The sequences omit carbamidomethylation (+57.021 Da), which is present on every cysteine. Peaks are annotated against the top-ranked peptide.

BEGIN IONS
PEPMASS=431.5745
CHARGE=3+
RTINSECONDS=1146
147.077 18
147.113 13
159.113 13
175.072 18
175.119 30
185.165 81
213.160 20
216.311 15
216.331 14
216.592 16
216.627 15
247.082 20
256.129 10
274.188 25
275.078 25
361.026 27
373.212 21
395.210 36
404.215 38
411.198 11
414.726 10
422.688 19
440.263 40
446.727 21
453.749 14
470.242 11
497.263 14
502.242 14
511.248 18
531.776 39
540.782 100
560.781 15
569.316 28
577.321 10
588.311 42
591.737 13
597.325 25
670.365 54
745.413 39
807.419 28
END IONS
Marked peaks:
- y_1, 175.119
- y_2, 274.188
- y_5, 569.316
- y_6, 670.365
- y_7, 807.419
- y_7^2+, 404.215
- y_8^2+, 453.749
- y_9^2+, 497.263
- y_10^2+, 540.782
- y_11^2+, 597.325
- b_2, 213.160
- y_7-H2O^2+, 395.210
- y_10-H2O^2+, 531.776
- a_2, 185.165
- internal SS-CO, 147.077
- internal SS, 175.072
- internal SSVH, 411.198
Proposed sequence: VLSSVHTHSAVR
ID confidence: almost certain, 99%
Lower-ranked matches: none in contention
Mods: none
Molecular formula: C55H93N19O17
Calculated mass: 1291.6997 Da
Mass error: +1.5 ppm
Matched intensity: 57%
From protein: Aminoacyl tRNA synthase complex-interacting multifunctional protein 2 (AIMP2, Q0II26)
Protein's organism: Bos taurus

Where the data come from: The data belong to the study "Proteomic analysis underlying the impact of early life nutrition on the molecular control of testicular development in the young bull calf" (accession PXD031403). The sample is from Bos taurus. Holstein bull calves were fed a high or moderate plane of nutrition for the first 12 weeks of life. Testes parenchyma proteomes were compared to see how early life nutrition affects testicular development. The peptides come from proteins digested with trypsin. The fragmentation method was HCD, and the measurements were made on Q Exactive.